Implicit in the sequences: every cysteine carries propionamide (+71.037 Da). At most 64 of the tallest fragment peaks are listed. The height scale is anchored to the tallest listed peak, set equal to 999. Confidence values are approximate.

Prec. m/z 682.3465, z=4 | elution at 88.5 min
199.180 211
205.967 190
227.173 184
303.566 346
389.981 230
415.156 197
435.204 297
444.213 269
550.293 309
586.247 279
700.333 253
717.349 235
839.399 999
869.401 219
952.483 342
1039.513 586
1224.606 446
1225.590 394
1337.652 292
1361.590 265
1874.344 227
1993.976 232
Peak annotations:
ion	m/z
y4	550.293
b6-H2O	586.247
y6	839.399
y7	952.483
y8	1039.513
y10	1224.606
Ranking: {"QDATSTITSIASNVIGQSLAW[Dioxidation]DFIR": "40%"}
Precursor neutral mass: 2725.357 Da

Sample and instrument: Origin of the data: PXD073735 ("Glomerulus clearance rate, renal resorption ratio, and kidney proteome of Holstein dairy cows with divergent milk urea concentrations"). In terms of species, the sample is from Bos taurus. The study asks why Holstein dairy cows with high milk urea concentrations have lower renal clearance of urea, uric acid and creatinine. It compares renal clearance and the kidney cortex and medulla proteome of 9 high-milk-urea cows with 9 low-milk-urea cows kept on the same diet. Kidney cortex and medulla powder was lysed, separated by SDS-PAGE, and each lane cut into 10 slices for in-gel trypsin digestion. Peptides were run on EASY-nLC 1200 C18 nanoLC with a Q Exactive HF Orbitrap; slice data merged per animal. Sample details: strain: German Holstein; material: kidney cortex and medulla; medium: total mixed ration, 15% crude protein. Protease used: trypsin. MS/MS acquired on Q Exactive HF.